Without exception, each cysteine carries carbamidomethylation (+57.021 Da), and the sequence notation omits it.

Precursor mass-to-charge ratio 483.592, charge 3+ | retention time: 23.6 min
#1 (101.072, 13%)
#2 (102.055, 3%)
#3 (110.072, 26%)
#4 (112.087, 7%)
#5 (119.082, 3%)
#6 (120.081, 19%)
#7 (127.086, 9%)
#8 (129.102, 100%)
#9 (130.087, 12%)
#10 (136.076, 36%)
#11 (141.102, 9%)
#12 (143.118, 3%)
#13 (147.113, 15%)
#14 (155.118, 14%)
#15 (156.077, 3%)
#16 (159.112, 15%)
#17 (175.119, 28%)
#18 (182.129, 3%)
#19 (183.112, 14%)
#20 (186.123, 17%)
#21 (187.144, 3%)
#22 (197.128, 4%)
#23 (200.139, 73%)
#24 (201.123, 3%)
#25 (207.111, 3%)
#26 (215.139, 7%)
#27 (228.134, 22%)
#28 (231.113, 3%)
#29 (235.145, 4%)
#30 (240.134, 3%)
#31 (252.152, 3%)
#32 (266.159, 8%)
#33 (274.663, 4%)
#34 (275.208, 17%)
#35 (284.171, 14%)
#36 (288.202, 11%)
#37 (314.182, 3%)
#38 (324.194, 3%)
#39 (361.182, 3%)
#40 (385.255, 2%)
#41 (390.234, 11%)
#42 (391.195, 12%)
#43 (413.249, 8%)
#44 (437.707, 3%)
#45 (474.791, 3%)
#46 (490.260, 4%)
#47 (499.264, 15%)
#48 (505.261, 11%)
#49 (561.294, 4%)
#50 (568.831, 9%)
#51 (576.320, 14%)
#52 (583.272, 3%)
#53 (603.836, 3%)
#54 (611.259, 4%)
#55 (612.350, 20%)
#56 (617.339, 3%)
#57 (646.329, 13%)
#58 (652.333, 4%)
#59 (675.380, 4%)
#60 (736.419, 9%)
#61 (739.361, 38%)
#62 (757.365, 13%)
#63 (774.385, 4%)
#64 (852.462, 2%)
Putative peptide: GKQVYVQFSQHK (99%)
Modified residues: none
Bond coverage: 9 of 11
Residues the ladder does not order: G1-K2, S9-Q10
Assigned peaks: 101.072 imm. Q | 110.072 imm. H | 120.081 imm. F | 129.102 y1-H2O | 130.087 y1-NH3 | 136.076 imm. Y | 147.113 y1 | 186.123 b2 | 266.159 y2-H2O | 284.171 y2 | 314.182 b3 | 385.255 a4 | 391.195 int(QVY) | 413.249 b4 | 499.264 y4 | 576.320 b5 | 646.329 y5 | 675.380 b6 | 757.365 y6-NH3 | 774.385 y6

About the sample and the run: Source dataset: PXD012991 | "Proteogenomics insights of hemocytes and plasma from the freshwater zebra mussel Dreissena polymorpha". The sample was prepared from Dreissena polymorpha. Protease: trypsin. The spectra were recorded on Q Exactive.